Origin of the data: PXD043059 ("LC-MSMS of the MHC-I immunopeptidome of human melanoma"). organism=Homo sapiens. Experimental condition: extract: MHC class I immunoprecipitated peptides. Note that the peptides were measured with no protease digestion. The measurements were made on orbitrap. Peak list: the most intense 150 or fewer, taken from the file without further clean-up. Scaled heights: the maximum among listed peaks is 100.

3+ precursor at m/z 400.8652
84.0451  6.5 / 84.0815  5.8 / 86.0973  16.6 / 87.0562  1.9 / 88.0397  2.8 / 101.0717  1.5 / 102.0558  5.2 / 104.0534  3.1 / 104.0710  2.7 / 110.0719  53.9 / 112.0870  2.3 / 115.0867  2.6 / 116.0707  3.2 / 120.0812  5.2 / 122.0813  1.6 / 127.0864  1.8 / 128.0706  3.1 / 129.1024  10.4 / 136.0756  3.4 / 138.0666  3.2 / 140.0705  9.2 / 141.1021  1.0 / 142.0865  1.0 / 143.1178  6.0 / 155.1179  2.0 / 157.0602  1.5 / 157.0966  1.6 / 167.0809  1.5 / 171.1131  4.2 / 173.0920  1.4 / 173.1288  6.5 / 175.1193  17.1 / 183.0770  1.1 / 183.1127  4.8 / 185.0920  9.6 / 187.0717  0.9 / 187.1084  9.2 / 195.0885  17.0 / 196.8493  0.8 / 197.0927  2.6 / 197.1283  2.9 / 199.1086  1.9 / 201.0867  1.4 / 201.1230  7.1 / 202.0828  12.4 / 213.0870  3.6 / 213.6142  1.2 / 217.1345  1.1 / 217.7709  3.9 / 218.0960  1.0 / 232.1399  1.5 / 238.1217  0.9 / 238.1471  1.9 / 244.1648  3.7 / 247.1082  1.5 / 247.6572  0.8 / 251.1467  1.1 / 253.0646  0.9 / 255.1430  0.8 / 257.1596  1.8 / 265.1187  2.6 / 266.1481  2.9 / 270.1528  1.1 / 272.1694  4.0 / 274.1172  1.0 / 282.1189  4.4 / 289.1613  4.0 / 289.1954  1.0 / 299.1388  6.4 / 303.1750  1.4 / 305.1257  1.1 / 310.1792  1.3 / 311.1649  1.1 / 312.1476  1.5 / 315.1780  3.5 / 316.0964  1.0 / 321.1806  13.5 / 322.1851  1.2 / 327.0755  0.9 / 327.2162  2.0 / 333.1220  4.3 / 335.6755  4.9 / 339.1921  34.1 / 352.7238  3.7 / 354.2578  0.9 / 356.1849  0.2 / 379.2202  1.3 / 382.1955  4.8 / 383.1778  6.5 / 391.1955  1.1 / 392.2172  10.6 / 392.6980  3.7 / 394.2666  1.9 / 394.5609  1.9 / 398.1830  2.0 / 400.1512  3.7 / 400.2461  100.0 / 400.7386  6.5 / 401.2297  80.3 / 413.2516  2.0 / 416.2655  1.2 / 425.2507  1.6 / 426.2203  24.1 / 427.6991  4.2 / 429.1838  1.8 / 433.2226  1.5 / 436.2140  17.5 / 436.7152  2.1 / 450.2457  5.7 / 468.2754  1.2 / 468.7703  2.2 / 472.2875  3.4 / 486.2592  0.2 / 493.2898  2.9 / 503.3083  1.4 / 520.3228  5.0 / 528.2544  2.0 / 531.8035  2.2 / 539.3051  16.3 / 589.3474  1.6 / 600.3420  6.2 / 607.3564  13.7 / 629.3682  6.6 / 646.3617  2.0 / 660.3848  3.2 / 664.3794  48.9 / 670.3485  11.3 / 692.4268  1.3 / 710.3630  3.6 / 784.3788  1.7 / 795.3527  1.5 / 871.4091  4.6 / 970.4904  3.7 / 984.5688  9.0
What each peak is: y1 +R 175.12; y2 +N 289.16; y3 +H 426.22; y3++ 213.61; y4 +I 539.31; y4++ 270.15; y5 +M 670.35; y5++ 335.68; y6++ +N 392.70; y7++ +S 436.21; y8 +V 970.49; y7-NH3++ 427.70; b2-H2O 213.09; a1 102.06; int. SNM 333.12; Imm-E-H2O 84.05; Imm-L/I 86.10; Imm-N 87.06; Imm-M 104.05; Imm-H 110.07; Imm-R-NH3 112.09; y7++ 13C 436.72
Best match: ETVSNMIHNR
Match confidence: near certain, 99%
Mass error: +1.7 ppm
Explained intensity: 25%
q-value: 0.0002
Protein: Ubiquitin carboxyl-terminal hydrolase 54 (USP54, Q70EL1)
Taxon: Homo sapiens
Precursor neutral mass: 1199.574 Da